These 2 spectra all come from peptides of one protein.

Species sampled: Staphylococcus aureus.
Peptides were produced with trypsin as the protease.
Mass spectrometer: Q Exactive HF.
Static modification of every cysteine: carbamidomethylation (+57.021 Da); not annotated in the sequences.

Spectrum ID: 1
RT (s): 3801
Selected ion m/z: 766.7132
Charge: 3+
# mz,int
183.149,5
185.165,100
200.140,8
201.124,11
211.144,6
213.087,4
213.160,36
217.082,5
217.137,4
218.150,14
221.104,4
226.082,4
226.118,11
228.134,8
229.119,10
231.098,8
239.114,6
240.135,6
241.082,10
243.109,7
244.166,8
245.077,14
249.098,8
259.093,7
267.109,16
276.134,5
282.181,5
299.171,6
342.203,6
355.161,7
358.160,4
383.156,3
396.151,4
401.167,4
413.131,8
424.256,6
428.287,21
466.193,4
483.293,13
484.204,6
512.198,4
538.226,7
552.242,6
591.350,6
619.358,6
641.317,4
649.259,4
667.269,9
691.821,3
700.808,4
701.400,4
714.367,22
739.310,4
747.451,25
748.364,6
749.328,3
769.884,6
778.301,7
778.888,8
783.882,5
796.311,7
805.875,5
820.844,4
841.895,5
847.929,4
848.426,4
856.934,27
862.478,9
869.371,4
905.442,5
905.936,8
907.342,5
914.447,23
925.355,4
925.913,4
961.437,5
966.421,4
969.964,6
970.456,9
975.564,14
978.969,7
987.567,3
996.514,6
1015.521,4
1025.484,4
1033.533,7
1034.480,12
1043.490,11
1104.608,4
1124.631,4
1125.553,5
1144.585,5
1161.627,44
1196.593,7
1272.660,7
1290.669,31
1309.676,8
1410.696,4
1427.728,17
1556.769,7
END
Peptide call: LVEEN(+0.98)GVEHEGELDRYPLAK (99%)
Matched peaks:
int(PL-CO) 183.149
a2 185.165
y2-H2O 200.140
y2-NH3 201.124
int(PL) 211.144
b2 213.160
int(EN(+0.98)-CO) 217.082
y2 218.150
int(VE) 229.119
int(EE-CO) 231.098
int(EH-CO) 239.114
int(EE-H2O) 241.082
int(EN(+0.98)) 245.077
int(EH-H2O) 249.098
int(EE) 259.093
int(EH) 267.109
int(PLA) 282.181
b3 342.203
int(VEE) 358.160
int(EHE) 396.151
int(EN(+0.98)GV) 401.167
y4 428.287
y5 591.350
y12^2+ 714.367
y6 747.451
y13-H2O^2+ 769.884
y13^2+ 778.888
y15-H2O^2+ 847.929
y15-NH3^2+ 848.426
y15^2+ 856.934
y7 862.478
y16-H2O^2+ 905.442
y16-NH3^2+ 905.936
y16^2+ 914.447
y17-H2O^2+ 969.964
y17-NH3^2+ 970.456
y8 975.564
y17^2+ 978.969
y18-H2O^2+ 1034.480
y18^2+ 1043.490
y9 1104.608
y10 1161.627
y11-H2O 1272.660
y11 1290.669
y12-NH3 1410.696
y12 1427.728
y13 1556.769

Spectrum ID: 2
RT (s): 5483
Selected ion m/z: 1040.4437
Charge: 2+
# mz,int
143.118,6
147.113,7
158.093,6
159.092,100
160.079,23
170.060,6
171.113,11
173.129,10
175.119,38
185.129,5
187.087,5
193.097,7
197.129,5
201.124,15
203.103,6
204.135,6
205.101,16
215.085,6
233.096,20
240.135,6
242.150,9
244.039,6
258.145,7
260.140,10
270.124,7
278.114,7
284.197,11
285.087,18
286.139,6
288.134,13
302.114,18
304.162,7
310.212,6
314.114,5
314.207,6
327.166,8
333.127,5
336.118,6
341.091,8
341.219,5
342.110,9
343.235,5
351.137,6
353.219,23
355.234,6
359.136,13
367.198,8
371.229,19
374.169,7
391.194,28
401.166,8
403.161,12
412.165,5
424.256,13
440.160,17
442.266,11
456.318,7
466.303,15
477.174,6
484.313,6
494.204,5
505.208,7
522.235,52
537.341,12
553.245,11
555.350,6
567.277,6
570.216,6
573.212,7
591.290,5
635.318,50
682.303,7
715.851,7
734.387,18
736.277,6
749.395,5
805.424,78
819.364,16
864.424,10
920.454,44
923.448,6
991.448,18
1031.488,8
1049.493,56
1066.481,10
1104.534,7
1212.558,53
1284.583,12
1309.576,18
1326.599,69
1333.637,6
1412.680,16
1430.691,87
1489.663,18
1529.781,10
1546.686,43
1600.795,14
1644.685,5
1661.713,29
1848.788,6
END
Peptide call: MTWDGYNYEDAVIMSER (99%)
Matched peaks:
int(AV-CO) 143.118
y1-NH3 158.093
W immonium 159.092
int(AV) 171.113
y1 175.119
a2 205.101
b2-H2O 215.085
b2 233.096
int(TW-CO) 260.140
int(TW-H2O) 270.124
int(YN) 278.114
int(AVI) 284.197
int(DAV) 286.139
int(TW) 288.134
int(WD) 302.114
y2 304.162
int(DGY) 336.118
int(WDG) 359.136
y3-NH3 374.169
y3 391.194
b3-H2O 401.166
int(TWD) 403.161
y4-NH3 505.208
y4 522.235
int(YNYE) 570.216
b5-H2O 573.212
y5 635.318
y6 734.387
b6-H2O 736.277
y7 805.424
y8 920.454
y9-H2O 1031.488
y9 1049.493
y10 1212.558
y11-NH3 1309.576
y11 1326.599
y12 1489.663
y13 1546.686
y14-NH3 1644.685
y14 1661.713

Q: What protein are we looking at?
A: DNA-directed RNA polymerase subunit beta (rpoB, Q932F8).

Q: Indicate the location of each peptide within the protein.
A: LVEENGVEHEGELDRYPLAK (694-713), MTWDGYNYEDAVIMSER (763-779).

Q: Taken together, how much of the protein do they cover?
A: Out of 1183 residues, 37; that is 3%.